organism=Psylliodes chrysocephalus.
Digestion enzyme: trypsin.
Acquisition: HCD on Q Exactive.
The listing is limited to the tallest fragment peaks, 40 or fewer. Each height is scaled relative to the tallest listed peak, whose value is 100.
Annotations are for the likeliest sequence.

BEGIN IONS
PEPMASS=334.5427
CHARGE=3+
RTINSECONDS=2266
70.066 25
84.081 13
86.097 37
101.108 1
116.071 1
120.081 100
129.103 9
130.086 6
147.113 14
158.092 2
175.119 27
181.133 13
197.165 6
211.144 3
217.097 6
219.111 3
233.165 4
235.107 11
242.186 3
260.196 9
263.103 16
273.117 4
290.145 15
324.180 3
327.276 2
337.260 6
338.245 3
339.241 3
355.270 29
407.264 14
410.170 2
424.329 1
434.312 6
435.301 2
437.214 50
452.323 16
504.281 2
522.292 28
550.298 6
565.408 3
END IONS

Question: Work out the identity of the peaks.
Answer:
175.119,y1
290.145,y2
437.214,y3
219.111,y3(2+)
550.298,y4
324.180,y5(2+)
242.186,b2
355.270,b3
452.323,b4
565.408,b5
158.092,y1-NH3
273.117,y2-NH3
337.260,b3-H2O
338.245,b3-NH3
434.312,b4-H2O
435.301,b4-NH3
101.108,a1
327.276,a3
424.329,a4
211.144,internal IP
235.107,internal FD-CO
263.103,internal FD
70.066,immonium P
84.081,immonium K-NH3
86.097,immonium L/I
120.081,immonium F

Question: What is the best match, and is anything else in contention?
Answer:
1) KLIPLFDR	secure, 99%

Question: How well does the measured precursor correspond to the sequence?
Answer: Calculation gives m/z 334.5429, hence an error of -0.7 ppm.

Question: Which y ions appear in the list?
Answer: y1, y2, y3, y4 and y5.

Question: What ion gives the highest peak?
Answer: Ion: immonium F. m/z: 120.081. Corresponds to the immonium ion of phenylalanine.

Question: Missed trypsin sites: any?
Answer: Yes, 1: after K1.